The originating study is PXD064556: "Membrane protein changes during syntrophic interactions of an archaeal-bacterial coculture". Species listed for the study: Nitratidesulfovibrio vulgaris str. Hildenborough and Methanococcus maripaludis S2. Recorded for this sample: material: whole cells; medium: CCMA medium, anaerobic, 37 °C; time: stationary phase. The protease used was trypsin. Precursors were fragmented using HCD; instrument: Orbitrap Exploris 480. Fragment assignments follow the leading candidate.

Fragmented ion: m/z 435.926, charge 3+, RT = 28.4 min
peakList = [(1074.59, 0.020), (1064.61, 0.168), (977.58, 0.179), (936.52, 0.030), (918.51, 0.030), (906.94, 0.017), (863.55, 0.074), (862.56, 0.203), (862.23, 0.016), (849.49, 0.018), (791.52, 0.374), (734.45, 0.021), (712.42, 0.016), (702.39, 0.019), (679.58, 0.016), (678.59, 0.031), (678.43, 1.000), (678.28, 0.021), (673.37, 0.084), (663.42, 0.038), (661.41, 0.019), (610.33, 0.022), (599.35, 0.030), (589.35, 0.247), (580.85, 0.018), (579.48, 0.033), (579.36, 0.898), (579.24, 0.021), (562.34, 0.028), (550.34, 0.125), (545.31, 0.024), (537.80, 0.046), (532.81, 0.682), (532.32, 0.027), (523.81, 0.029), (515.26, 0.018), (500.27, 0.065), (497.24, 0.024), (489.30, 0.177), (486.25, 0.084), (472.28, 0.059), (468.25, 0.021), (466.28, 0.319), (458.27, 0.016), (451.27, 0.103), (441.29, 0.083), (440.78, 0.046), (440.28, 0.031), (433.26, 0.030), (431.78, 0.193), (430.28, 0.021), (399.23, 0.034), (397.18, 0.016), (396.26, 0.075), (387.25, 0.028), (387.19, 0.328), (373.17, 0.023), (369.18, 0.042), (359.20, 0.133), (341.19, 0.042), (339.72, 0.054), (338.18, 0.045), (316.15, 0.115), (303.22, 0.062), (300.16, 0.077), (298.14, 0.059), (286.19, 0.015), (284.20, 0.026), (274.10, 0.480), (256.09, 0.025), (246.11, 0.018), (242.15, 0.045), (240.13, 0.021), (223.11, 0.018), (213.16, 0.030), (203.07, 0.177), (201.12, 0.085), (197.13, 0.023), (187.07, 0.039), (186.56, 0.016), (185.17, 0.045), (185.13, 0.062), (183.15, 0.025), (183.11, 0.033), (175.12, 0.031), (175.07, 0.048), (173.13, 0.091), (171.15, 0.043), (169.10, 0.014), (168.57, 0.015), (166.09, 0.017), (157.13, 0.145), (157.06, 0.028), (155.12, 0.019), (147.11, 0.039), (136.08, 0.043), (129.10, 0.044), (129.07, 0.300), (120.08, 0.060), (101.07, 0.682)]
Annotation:
101.07 a2
129.07 b2
129.10 y1-H2O
136.08 Y immonium
147.11 y1
157.13 internal-AL-CO
173.13 internal-LS-CO
175.07 internal-SD-CO
183.11 internal-LS-H2O
185.13 internal-AL
185.17 internal-LV-CO
187.07 internal-DA
201.12 internal-LS
203.07 internal-SD
213.16 internal-LV
242.15 b3
256.09 internal-SDA-H2O
274.10 internal-SDA
284.20 internal-ALV
286.19 y2-NH3
298.14 internal-LSD-H2O
300.16 internal-DAL
303.22 y2
316.15 internal-LSD
339.72 y5²⁺
387.19 internal-ALSD
396.26 y6²⁺
399.23 internal-DALV
431.78 y7²⁺
433.26 internal-LYR
466.28 y3
489.30 y8²⁺
497.24 b6-H2O
523.81 y9-H2O²⁺
532.32 internal-VLYR
532.81 y9²⁺
562.34 y4-NH3
579.36 y4
589.35 y10²⁺
661.41 y5-NH3
678.43 y5
791.52 y6
862.56 y7
977.58 y8
1064.61 y9
What it could be:
  GALSDALVLYRK (prob. 99%)
Formula: C59H100N16O17
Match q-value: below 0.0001
Source protein: TPR domain protein (DVU_0318, Q72F96)
Order not fixed by the main ion series: G1-A2